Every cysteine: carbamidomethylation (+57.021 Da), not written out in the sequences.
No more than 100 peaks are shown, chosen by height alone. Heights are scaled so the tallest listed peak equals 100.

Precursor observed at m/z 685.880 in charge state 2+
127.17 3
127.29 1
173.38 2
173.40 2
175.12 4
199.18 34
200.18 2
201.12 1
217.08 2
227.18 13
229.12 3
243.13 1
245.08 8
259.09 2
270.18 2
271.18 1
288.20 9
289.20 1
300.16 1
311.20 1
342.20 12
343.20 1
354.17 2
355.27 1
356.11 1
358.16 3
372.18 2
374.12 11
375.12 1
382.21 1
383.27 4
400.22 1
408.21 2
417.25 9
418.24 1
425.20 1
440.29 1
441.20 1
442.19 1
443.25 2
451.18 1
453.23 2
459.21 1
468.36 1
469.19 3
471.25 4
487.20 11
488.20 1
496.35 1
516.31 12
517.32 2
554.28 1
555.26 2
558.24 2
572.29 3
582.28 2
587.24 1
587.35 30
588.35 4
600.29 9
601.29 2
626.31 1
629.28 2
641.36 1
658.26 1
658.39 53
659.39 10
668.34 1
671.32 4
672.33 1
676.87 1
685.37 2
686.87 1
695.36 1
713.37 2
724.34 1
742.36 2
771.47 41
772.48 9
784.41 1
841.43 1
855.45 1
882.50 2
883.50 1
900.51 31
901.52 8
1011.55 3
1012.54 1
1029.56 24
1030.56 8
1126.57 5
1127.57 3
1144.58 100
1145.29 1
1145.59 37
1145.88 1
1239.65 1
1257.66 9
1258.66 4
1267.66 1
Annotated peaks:
  175.12 y1+
  199.18 a2+
  200.18 a2+ 13C
  201.12 int. LD-CO
  217.08 int. DE-CO
  227.18 b2+
  229.12 int. LD
  243.13 int. EL
  245.08 int. DE
  259.09 int. EE
  271.18 y2-NH3+
  288.20 y2+
  342.20 b3+
  343.20 b3+ 13C
  354.17 int. EEL-H2O
  356.11 int. DEE-H2O
  358.16 int. LDE
  372.18 int. EEL
  374.12 int. DEE
  375.12 int. DEE 13C
  400.22 y3-NH3+
  417.25 y3+
  443.25 a4+
  453.23 b4-H2O+
  471.25 b4+
  487.20 int. LDEE
  488.20 int. LDEE 13C
  516.31 y4+
  517.32 y4+ 13C
  572.29 a5+
  582.28 b5-H2O+
  587.35 y5+
  588.35 y5+ 13C
  600.29 b5+
  601.29 b5+ 13C
  641.36 y6-NH3+
  658.39 y6+
  659.39 y6+ 13C
  676.87 precursor-H2O++
  685.37 a6+
  695.36 b6-H2O+
  713.37 b6+
  771.47 y7+
  772.48 y7+ 13C
  784.41 b7+
  855.45 b8+
  882.50 y8-H2O+
  883.50 y8-H2O+ 13C
  900.51 y8+
  901.52 y8+ 13C
  1011.55 y9-H2O+
  1029.56 y9+
  1030.56 y9+ 13C
  1126.57 y10-H2O+
  1127.57 y10-H2O+ 13C
  1144.58 y10+
  1145.59 y10+ 13C
  1239.65 y11-H2O+
  1257.66 y11+
  1258.66 y11+ 13C
Assignment: LLDEELAAVELR (prob. 99%)
Mods: none | Theoretical neutral mass: 1369.7453 Da | Bond coverage: 11 of 11 | Source protein: Gamma-glutamyl phosphate reductase (proA, A0A0D8FY30) | Organism: Ferrimicrobium acidiphilum | Measured neutral mass: 1369.745 Da

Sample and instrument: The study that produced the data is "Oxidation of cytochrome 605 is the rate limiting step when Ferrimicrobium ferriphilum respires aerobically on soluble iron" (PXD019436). The analysed material came from Ferrimicrobium acidiphilum DSM 19497. Experimental condition: run type: fraction series; strain: DSM 19497; material: cells; fraction: basic reverse phase fraction 08. Enzymatic digestion was performed using trypsin. How were the spectra acquired? On Orbitrap Fusion, using HCD.